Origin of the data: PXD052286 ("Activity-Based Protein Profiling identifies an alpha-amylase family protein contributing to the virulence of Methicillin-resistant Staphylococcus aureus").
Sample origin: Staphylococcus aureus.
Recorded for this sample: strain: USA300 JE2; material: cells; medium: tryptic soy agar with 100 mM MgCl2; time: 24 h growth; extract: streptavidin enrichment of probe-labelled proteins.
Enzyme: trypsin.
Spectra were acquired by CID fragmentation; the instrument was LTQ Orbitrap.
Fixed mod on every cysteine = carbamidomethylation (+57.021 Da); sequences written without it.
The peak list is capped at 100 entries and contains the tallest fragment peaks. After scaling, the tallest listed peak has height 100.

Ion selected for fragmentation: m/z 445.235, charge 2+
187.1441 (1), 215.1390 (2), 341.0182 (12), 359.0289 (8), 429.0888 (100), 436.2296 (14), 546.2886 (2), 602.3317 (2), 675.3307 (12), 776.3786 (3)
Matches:
1. LTENGLDK (prob. 90%)
Elemental formula: C37H64N10O15; Calculated mass: 888.4553 Da; Explained intensity: 22%; Cleavages seen: 3 of 7; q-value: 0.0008; Protein: Putative aldehyde dehydrogenase AldA (aldA, Q99X54); Protein positions: 362-369; Precursor neutral mass: 888.455 Da; Residues the ladder does not order: N4-K8
Marked peaks:
mz,ion
546.2886,y5
675.3307,y6
776.3786,y7
215.1390,b2
187.1441,a2
436.2296,prec-H2O^2+